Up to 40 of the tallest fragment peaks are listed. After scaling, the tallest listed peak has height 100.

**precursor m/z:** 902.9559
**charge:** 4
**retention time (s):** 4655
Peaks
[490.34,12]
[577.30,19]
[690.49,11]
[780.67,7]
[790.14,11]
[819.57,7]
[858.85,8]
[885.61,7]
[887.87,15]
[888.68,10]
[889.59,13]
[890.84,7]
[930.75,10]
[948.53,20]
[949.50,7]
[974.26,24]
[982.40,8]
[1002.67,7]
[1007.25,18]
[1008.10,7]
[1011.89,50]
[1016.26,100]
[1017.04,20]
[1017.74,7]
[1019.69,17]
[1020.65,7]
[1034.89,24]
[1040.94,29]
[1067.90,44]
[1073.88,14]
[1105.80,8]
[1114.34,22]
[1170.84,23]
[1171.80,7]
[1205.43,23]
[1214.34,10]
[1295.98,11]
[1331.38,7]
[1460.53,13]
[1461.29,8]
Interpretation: QAIDGDTAQVGPQISEHLGIPVISYAEEISVDEK, 90%
Modifications: none | Elemental formula: C157H250N40O57 | Calculated mass: 3607.7894 Da | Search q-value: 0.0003 | From protein: Electron transfer flavoprotein small subunit (SAMN02745229_03519, A0A1M6DGJ7) | Order not fixed by the main ion series: Q1-I20, P21-V22, V31-K34
Fragment ions:
  490.34 y4
  577.30 y5
  690.49 y6
  790.14 y14 2+
  819.57 y7
  948.53 y8
  949.50 y8 13C
  1002.67 y9-NH3
  1007.25 b20-H2O 2+
  1016.26 b20 2+
  1019.69 y9
  1020.65 y9 13C
  1114.34 b22 2+
  1170.84 b23 2+
  1205.43 b24-H2O 2+
  1214.34 b24 2+
  1295.98 b25 2+
  1331.38 b26 2+
  1460.53 b28 2+

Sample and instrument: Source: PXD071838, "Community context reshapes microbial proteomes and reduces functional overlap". Proteins were digested with trypsin. Fragmentation type: CID. The fragment scans are low resolution (about ±0.5 m/z).